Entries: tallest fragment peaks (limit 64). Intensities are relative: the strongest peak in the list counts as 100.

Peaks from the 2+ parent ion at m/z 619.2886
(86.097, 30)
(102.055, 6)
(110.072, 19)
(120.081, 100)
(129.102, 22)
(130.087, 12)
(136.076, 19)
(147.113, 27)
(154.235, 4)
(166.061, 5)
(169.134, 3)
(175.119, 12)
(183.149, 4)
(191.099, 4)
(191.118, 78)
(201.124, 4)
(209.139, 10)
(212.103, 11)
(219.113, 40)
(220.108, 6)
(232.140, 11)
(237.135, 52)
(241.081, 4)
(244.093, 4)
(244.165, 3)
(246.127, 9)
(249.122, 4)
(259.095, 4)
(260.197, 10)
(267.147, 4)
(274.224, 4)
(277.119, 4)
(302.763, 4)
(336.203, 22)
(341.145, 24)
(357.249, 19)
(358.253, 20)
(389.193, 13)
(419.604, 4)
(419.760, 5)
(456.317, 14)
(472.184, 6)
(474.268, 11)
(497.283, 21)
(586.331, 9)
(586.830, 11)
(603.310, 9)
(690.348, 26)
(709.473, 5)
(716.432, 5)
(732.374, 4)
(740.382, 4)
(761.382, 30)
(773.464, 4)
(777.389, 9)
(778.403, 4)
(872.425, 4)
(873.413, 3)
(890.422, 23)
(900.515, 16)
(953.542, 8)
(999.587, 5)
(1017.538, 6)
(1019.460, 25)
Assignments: Imm-F (120.081), a2 (191.118), b2 (219.113), y7 (761.382), Imm-L/I (86.097), y6 (690.348), y9 (1019.460), y8 (890.422), y1 (175.119), y4 (474.268), y2 (232.140), y5 (603.310), Imm-E (102.055), internal FE (277.119), internal EE-18 (241.081), internal FE-28 (249.122), internal EE (259.095)
Peptide: AFEEASELEGR (prob. 0.99)
Monoisotopic mass: 1236.5622 Da
Mass error: +0.3 ppm
Cleavages seen: 8 of 10
Source protein: Probable cytochrome P450 4s3 (Cyp4s3, Q9VXY0)
Measured neutral mass: 1236.563 Da
Residues the ladder does not order: A1-F2, L8-E9

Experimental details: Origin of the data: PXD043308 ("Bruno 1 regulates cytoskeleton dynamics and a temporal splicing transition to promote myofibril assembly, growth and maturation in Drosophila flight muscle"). The sample material stems from Drosophila melanogaster. Conditions of this sample: material: flight muscle. The digest was prepared with trypsin. Tandem mass spectra were obtained on Q Exactive HF by means of HCD fragmentation.